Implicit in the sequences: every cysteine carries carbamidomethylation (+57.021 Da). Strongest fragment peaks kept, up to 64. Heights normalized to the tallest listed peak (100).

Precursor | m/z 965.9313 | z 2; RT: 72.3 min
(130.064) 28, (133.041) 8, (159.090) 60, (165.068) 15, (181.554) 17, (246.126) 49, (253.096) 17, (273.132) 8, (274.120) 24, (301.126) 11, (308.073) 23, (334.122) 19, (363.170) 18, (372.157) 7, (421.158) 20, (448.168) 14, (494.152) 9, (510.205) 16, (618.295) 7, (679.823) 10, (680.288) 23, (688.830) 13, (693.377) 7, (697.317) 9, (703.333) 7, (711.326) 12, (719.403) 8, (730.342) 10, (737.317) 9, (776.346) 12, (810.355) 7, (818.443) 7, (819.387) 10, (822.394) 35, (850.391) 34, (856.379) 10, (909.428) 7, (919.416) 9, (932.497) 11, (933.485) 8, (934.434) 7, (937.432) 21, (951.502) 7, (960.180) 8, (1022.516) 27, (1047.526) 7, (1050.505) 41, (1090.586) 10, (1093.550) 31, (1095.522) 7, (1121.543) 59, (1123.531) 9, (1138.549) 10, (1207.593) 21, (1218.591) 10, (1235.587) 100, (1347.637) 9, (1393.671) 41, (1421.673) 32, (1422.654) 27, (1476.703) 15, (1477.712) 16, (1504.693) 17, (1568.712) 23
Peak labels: 363.170 is y3+, 510.205 is y4+, 680.288 is b6+, 737.317 is b7+, 850.391 is b8+, 937.432 is b9+, 1050.505 is b10+, 1121.543 is b11+, 1235.587 is b12+, 618.295 is b12++, 1421.673 is b13+, 711.326 is b13++, 1568.712 is b14+, 919.416 is b9-H2O+, 776.346 is b14-NH3++, 822.394 is a8+, 909.428 is a9+, 1022.516 is a10+, 1093.550 is a11+, 1207.593 is a12+, 1393.671 is a13+, 246.126 is internal CL-CO, 274.120 is internal CL, 308.073 is internal M(ox)C, 334.122 is internal WM(ox), 421.158 is internal M(ox)CL, 448.168 is internal NWM(ox), 494.152 is internal WM(ox)C, 159.090 is immonium W
Best hit: GMDGYRGISLANWM(ox)CLA
P(correct): 99%
PTMs: oxidation on M14
Intensity explained: 67%
Measured neutral mass: 1929.848 Da
Order taken from the database: G1-R6, C15-A17

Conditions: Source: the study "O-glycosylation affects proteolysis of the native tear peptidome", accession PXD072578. organism=Homo sapiens. Sample conditions: material: tear fluid; extract: endogenous peptides (10 kDa filtrate). These peptides were analyzed without prior protease digestion. How were the spectra acquired? On Orbitrap Eclipse, using HCD.